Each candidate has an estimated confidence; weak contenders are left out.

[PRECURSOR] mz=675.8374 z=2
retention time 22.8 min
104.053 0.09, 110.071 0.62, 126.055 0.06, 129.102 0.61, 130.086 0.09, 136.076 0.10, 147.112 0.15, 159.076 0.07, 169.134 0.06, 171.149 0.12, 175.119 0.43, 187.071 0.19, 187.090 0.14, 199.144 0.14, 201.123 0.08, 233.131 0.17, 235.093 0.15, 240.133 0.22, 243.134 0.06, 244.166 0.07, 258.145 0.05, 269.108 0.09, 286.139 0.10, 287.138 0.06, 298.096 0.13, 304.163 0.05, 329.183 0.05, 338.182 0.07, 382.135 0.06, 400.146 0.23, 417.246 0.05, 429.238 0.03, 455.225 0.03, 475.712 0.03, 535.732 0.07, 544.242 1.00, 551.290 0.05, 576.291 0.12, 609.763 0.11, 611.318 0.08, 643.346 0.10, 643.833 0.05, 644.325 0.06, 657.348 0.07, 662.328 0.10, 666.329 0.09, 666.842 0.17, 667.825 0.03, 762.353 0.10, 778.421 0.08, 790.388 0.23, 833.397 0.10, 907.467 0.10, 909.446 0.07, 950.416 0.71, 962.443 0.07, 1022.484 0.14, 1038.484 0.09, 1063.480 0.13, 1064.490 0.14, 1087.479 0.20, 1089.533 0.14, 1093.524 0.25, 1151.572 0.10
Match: EKADENLNVYR
Match confidence: 0.99
Close rivals: none close
Modified residues: none
Theoretical neutral mass: 1349.6575 Da
Precursor error: +2.0 ppm
Explained intensity: 19%
Bond coverage: 8 of 10
Observed mass: 1349.660 Da
Identified fragments:
y1	175.119
y9	1093.524
b2-H2O	240.133
precursor-H2O++	666.842
y8	1022.484
immonium Y	136.076
y7	907.467
y10++	611.318
y6	778.421
y2	338.182
b2	258.145
y4	551.290
b3	329.183
Probably mixed in: MMHC(cam)QNMLER, charge 2, m/z 675.28; its peaks: y2 304.163, b3 400.146, y3 417.246, y5 662.328, y6 790.388, y7 950.416, y8 1087.479

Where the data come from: Enzyme used for proteolysis: trypsin.